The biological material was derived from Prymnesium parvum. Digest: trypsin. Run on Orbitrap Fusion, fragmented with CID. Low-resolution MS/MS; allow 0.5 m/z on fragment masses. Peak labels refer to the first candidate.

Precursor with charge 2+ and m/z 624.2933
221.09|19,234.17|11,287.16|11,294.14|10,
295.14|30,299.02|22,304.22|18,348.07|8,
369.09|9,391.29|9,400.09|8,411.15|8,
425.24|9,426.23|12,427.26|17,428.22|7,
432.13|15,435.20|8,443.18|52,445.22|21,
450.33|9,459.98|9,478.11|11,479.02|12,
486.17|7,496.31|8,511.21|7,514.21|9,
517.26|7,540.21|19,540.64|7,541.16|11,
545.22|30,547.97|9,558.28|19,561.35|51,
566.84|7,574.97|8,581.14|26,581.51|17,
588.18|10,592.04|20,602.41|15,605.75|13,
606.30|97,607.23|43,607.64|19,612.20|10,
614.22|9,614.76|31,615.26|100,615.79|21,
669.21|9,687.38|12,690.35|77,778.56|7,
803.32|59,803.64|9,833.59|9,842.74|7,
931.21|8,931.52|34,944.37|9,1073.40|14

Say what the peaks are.
304.22 y2; 432.13 y3; 561.35 y4; 690.35 y5; 803.32 y6; 931.52 y7; 445.22 b5; 558.28 b6; 687.38 b7; 944.37 b9; 1073.40 b10; 287.16 y2-17; 427.26 b5-18; 540.21 b6-18; 615.26 precursor-18^2

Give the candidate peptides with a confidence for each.
SASAQLEEQER
Conf.: 99%